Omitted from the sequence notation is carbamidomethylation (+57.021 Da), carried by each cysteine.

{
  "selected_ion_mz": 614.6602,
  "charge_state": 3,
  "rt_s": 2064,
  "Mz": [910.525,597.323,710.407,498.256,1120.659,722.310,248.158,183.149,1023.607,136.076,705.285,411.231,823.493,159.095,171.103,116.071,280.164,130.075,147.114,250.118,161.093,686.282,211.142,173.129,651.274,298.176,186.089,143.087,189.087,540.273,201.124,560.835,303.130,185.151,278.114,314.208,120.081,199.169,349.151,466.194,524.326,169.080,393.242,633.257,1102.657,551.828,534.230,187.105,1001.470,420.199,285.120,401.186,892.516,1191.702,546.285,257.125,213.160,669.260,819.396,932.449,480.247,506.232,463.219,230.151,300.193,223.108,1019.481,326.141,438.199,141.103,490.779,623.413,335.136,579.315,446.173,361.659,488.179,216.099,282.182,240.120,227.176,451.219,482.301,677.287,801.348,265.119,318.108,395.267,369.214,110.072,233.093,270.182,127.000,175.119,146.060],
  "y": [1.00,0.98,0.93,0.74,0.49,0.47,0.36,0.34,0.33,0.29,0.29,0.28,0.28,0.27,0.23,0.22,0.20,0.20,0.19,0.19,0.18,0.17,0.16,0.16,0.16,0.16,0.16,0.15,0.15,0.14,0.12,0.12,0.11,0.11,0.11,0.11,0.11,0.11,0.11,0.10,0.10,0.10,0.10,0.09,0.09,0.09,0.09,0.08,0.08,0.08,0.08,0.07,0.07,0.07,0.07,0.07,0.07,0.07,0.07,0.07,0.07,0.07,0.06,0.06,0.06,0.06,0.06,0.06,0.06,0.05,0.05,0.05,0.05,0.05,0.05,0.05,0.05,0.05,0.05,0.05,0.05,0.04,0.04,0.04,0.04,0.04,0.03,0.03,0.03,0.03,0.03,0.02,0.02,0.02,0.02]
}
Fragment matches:
- y8+, 910.525
- y5+, 597.323
- y6+, 710.407
- y4+, 498.256
- y10+, 1120.659
- b7+, 722.310
- y2+, 248.158
- y9+, 1023.607
- Imm-Y, 136.076
- b7-NH3+, 705.285
- y7+, 823.493
- y2-NH3++, 116.071
- int(PLS-H2O), 280.164
- y1+, 147.114
- int(NY-CO), 250.118
- a2+, 161.093
- int(LS-CO), 173.129
- b6+, 651.274
- int(PLS), 298.176
- int(GQ), 186.089
- b2+, 189.087
- int(LS), 201.124
- y10++, 560.835
- b3+, 303.130
- int(NY), 278.114
- int(LSL), 314.208
- int(YGQ), 349.151
- b4+, 466.194
- b6-H2O+, 633.257
- y10-H2O+, 1102.657
- y10-H2O++, 551.828
- b10-H2O+, 1001.470
- b3-H2O+, 285.120
- y8-H2O+, 892.516
- y11+, 1191.702
- int(GQA), 257.125
- int(LV), 213.160
- b9+, 932.449
- y4-H2O+, 480.247
- y2-H2O+, 230.151
- int(LVS), 300.193
- b10+, 1019.481
- a4+, 438.199
- int(PLSLLV), 623.413
- int(NYG), 335.136
- y5-H2O+, 579.315
- int(TN), 216.099
- int(APL), 282.182
- int(LL), 227.176
- int(VSYT), 451.219
- b8-H2O+, 801.348
- int(YT), 265.119
- int(APLS), 369.214
Peptide call: STNYGQAPLSLLVSYTK [near certain]
Modified residues: none | Calculated mass: 1840.9571 Da | Precursor mass error: +0.9 ppm | Cleavages seen: 13 of 16 | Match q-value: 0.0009 | Protein's organism: Homo sapiens | Peptide ends: one end was not made by the enzyme | Residues whose order the peaks leave open: S1-T2, G5-Q6, S14-Y15

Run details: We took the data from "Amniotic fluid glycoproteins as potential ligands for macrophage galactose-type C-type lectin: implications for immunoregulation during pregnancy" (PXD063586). Origin (species): Homo sapiens. Sample conditions: material: amniotic fluid. Proteins were subjected to digestion with trypsin. Acquisition instrument: Orbitrap Exploris 480.